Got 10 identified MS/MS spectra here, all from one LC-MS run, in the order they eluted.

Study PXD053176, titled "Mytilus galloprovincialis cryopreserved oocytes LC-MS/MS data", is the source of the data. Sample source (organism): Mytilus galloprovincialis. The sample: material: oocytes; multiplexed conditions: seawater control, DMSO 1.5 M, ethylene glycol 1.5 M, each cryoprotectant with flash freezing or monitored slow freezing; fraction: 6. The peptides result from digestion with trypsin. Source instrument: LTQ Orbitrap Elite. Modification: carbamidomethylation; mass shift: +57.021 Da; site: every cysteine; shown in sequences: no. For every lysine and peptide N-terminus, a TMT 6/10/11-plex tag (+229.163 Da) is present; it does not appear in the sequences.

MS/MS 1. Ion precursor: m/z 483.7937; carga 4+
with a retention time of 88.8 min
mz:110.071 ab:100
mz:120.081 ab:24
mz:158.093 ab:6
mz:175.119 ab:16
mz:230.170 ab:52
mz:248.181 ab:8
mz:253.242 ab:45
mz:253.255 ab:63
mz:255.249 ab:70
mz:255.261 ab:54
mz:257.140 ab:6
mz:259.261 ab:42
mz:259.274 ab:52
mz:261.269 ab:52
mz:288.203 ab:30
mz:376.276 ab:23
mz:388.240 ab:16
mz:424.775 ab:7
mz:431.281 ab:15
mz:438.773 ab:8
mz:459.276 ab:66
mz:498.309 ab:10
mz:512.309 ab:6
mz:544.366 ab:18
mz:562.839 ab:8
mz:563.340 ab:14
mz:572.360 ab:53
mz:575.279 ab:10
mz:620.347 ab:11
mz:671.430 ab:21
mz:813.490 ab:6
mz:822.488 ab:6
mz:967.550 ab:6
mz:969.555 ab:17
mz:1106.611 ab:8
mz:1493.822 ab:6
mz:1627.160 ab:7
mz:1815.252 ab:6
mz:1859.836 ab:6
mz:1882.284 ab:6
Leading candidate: GTALVHFKEDK
Probability correct: 0.99
Competing matches: none
Share of listed intensity explained: 42% | Organism: Mytilus galloprovincialis | Precursor neutral mass: 1931.146 Da | Stretches of unproven order: G1-T2, F7-K8, E9-D10
Assigned peaks:
110.071,imm(H)
120.081,imm(F)
230.170,cleaved tag
376.276,y1
388.240,b2
431.281,a3
459.276,b3
544.366,a4
562.839,y5++
572.360,b4
620.347,y3
671.430,b5

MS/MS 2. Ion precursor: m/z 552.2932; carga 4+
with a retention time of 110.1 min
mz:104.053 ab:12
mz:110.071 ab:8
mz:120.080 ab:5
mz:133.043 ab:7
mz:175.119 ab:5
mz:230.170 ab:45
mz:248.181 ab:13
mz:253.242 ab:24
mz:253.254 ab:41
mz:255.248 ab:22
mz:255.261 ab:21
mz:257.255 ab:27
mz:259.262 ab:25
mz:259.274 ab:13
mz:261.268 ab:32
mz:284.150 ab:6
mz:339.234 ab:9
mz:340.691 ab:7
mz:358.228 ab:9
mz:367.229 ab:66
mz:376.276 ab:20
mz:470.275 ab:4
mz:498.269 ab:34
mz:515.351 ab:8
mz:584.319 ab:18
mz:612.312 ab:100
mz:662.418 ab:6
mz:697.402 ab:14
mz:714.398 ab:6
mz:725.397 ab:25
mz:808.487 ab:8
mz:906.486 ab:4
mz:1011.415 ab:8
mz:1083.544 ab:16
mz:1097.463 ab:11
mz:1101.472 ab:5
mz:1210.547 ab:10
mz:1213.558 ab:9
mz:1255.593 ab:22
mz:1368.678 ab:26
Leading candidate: HMNLILGDCDEFRK
Probability correct: 0.99
Competing matches: none
Share of listed intensity explained: 61% | Organism: Mytilus galloprovincialis | Precursor neutral mass: 2205.144 Da | Stretches of unproven order: G7-D8, C9-D10, E11-R13
Assigned peaks:
104.053,imm(M)
110.071,imm(H)
120.080,imm(F)
133.043,imm(C(cam))
230.170,cleaved tag
339.234,a1
367.229,b1
376.276,y1
470.275,a2
498.269,b2
515.351,y2-NH3
584.319,a3
612.312,b3
662.418,y3-NH3
697.402,a4
725.397,b4
808.487,y4
906.486,y5-NH3
1083.544,y6
1255.593,y8
1368.678,y9

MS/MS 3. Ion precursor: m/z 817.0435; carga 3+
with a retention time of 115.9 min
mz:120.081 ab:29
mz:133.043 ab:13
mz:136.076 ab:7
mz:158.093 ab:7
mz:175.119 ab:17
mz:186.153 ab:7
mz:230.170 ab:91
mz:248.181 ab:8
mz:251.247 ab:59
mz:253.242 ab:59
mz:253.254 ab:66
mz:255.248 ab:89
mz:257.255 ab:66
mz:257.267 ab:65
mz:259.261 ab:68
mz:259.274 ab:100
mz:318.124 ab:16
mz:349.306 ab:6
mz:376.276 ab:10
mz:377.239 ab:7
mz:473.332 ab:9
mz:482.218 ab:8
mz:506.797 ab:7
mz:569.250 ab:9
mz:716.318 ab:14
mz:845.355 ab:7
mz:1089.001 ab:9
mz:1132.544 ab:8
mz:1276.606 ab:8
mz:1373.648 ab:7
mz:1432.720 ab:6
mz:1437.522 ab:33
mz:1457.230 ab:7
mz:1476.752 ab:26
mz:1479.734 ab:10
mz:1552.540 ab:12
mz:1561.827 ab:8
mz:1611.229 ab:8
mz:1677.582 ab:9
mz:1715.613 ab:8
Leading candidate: FKYDSGCQCEFSFCR
Probability correct: 0.99
Competing matches: none
Share of listed intensity explained: 27% | Precursor neutral mass: 2448.109 Da | Stretches of unproven order: Y3-D4, S5-C9, F13-C14
Assigned peaks:
120.081,imm(F)
133.043,imm(C(cam))
136.076,imm(Y)
158.093,y1-NH3
175.119,y1
230.170,cleaved tag
318.124,y2-NH3
377.239,b1
482.218,y3
506.797,b4++
569.250,y4
716.318,y5
845.355,y6
1437.522,y11
1715.613,y13

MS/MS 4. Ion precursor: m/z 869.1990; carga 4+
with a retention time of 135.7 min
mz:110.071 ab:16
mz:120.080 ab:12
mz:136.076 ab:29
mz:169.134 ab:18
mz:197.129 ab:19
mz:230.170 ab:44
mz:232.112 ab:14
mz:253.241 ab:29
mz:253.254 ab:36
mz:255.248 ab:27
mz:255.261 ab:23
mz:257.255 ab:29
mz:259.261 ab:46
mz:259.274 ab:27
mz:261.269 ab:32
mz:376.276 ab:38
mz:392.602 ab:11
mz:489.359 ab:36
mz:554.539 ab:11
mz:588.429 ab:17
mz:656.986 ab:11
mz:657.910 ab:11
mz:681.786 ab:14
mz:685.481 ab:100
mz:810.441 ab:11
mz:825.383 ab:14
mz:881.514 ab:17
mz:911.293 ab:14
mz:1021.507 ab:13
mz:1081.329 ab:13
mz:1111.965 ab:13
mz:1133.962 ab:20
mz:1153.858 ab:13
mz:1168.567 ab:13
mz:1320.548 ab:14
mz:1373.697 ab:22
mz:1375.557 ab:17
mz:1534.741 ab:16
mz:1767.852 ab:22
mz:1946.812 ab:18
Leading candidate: RGFYGVYSVDCPHPGFNEYTNVPVIK
Probability correct: 0.90
Competing matches: none
Share of listed intensity explained: 38% | Organism: Mytilus galloprovincialis | Precursor neutral mass: 3472.767 Da | Stretches of unproven order: R1-G5, V6-D10, C11-H13, P14-V22
Assigned peaks:
110.071,imm(H)
120.080,imm(F)
136.076,imm(Y)
230.170,cleaved tag
376.276,y1
489.359,y2
588.429,y3
685.481,y4
810.441,b5
1373.697,b10
1767.852,b13

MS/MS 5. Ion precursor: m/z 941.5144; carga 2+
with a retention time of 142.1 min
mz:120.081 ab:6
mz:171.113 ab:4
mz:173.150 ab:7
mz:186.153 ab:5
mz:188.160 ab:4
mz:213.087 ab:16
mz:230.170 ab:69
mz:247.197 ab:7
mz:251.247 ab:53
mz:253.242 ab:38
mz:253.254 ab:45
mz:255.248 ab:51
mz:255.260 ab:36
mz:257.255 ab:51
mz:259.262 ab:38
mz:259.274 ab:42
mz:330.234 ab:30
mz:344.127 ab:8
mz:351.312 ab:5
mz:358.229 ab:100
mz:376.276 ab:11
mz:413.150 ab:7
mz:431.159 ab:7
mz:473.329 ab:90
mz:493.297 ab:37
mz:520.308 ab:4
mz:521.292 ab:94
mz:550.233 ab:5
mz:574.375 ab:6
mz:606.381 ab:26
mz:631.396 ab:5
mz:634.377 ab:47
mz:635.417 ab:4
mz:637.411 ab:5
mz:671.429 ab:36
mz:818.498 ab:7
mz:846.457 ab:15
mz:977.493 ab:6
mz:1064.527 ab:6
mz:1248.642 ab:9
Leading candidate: QYIPDMSFPTPK
Probability correct: 0.99
Competing matches: none
Share of listed intensity explained: 60% | Precursor neutral mass: 1881.014 Da | Stretches of unproven order: P4-D5
Assigned peaks:
120.081,imm(F)
213.087,int(PD)
230.170,cleaved tag
330.234,a1
344.127,int(PDM)
358.229,b1
376.276,y1
431.159,int(PDMS)
473.329,y2
493.297,a2
521.292,b2
574.375,y3
606.381,a3
634.377,b3
671.429,y4
818.498,y5
846.457,b5
977.493,b6
1064.527,b7
1248.642,y9

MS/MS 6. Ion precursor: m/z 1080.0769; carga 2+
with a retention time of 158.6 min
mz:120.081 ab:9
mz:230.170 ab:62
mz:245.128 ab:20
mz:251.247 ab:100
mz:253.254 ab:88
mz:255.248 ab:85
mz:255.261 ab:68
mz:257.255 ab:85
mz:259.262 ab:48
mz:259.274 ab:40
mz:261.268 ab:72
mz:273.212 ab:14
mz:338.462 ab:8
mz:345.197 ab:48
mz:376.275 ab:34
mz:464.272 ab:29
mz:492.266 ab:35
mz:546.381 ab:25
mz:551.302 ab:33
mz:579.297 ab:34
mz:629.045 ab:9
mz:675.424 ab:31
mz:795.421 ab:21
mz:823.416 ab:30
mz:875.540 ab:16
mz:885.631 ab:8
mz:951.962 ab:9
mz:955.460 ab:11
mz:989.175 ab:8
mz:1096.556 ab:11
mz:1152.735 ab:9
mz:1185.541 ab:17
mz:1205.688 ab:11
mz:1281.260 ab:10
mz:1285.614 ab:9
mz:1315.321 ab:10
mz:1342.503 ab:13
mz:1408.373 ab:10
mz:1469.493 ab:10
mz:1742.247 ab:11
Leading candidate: DFSPFMSSGVTVEGIK
Probability correct: 0.99
Competing matches: none
Share of listed intensity explained: 36% | Organism: Mytilus galloprovincialis | Precursor neutral mass: 2158.139 Da | Stretches of unproven order: P4-F5, S7-G9, T11-V12, G14-I15
Assigned peaks:
120.081,imm(F)
230.170,cleaved tag
345.197,b1
376.275,y1
464.272,a2
492.266,b2
546.381,y3
551.302,a3
579.297,b3
675.424,y4
795.421,a5
823.416,b5
875.540,y6
1185.541,b9
1205.688,y10

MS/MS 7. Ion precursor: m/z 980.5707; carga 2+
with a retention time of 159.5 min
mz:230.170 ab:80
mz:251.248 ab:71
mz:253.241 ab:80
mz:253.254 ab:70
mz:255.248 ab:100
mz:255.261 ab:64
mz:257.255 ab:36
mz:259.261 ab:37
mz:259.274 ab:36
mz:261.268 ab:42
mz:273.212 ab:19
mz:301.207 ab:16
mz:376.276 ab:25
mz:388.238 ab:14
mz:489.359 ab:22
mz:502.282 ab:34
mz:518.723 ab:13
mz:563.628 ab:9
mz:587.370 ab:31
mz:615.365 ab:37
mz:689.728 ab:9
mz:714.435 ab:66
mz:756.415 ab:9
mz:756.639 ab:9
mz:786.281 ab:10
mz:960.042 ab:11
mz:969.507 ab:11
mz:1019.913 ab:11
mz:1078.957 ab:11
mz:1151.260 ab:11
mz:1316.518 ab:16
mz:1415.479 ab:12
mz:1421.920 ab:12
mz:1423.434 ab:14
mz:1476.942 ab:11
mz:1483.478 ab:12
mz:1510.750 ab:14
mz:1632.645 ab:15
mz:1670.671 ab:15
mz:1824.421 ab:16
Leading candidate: ASNLVVCIEQQLK
Probability correct: 0.99
Competing matches: none
Share of listed intensity explained: 30% | Organism: Mytilus galloprovincialis | Precursor neutral mass: 1959.127 Da | Stretches of unproven order: V6-Q11
Assigned peaks:
230.170,cleaved tag
273.212,a1
301.207,b1
376.276,y1
388.238,b2
489.359,y2
502.282,b3
587.370,a4
615.365,b4
714.435,b5

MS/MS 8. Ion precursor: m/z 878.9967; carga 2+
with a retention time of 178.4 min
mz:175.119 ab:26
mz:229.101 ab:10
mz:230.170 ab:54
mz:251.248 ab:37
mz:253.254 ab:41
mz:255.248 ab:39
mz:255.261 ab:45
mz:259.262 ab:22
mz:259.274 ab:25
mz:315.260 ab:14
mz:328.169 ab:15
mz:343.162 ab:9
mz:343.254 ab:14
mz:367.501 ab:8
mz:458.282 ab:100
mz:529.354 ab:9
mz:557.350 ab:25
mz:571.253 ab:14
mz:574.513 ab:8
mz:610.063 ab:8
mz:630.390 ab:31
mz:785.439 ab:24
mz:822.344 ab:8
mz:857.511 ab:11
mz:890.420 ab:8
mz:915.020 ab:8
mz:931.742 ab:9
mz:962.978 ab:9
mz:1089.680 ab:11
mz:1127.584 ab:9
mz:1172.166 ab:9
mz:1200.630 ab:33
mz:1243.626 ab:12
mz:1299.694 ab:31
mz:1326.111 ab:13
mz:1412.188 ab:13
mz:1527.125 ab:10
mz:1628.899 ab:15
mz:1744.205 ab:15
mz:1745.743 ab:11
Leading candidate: IDVPMVQDLASLAR
Probability correct: 0.90
Competing matches: none
Share of listed intensity explained: 50% | Organism: Mytilus galloprovincialis | Precursor neutral mass: 1755.979 Da | Stretches of unproven order: P4-M5, V6-D8, L9-A13
Assigned peaks:
175.119,y1
230.170,cleaved tag
315.260,a1
328.169,int(VPM)
343.162,int(VQD)
343.254,b1
458.282,b2
529.354,a3
557.350,b3
571.253,int(PMVQD)
630.390,y6
785.439,b5
1127.584,b8
1200.630,y11
1299.694,y12

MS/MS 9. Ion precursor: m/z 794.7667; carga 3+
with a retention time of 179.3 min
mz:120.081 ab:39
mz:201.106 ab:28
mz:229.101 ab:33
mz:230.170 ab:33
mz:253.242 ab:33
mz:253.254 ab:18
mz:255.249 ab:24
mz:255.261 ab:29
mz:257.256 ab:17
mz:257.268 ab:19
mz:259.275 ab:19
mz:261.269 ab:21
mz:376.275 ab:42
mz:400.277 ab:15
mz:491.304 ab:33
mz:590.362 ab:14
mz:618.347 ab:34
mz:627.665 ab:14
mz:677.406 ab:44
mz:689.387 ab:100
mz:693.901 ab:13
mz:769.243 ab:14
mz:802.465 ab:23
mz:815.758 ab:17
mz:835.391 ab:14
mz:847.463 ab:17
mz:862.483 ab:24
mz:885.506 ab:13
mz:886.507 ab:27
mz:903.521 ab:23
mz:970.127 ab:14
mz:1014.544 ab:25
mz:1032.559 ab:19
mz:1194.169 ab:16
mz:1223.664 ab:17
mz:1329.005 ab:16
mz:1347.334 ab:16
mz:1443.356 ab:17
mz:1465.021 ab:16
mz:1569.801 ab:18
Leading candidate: AVSMALTEFPMLNASVDK
Probability correct: 0.99
Competing matches: none
Share of listed intensity explained: 56% | Organism: Mytilus galloprovincialis | Precursor neutral mass: 2381.278 Da | Stretches of unproven order: A1-V2, S3-M4, F9-L12, N13-A14, S15-V16
Assigned peaks:
120.081,imm(F)
201.106,int(PM-CO)
229.101,int(PM)
230.170,cleaved tag
376.275,y1
400.277,b2
491.304,y2
618.347,b4
677.406,y4
689.387,b5
802.465,b6
847.463,y13++
862.483,y6
885.506,b7-H2O
903.521,b7
1014.544,b8-H2O
1032.559,b8

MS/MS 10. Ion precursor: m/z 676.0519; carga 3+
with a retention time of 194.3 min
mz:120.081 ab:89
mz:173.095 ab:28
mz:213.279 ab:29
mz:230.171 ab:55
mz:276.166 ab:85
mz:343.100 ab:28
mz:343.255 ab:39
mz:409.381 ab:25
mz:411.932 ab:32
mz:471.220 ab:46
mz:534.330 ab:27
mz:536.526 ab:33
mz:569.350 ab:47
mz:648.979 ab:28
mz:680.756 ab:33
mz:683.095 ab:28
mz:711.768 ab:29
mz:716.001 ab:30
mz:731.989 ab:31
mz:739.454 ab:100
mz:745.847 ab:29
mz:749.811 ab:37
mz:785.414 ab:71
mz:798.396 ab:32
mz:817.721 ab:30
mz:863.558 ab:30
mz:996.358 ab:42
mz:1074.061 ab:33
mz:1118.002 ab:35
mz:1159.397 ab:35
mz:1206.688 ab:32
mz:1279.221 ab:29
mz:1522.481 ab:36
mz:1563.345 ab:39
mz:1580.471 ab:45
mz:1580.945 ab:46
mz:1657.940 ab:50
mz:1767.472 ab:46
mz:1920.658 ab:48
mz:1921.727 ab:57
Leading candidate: IPEIGFLEIPSLPDTR
Probability correct: 0.90
Competing matches: none
Share of listed intensity explained: 32% | Organism: Mytilus galloprovincialis | Precursor neutral mass: 2025.134 Da | Stretches of unproven order: P2-E3, I4-G5, F6-I9, P10-D14, T15-R16
Assigned peaks:
120.081,imm(F)
230.171,cleaved tag
276.166,y2
343.255,b1
471.220,y4-NH3
569.350,b3
739.454,b5
785.414,y7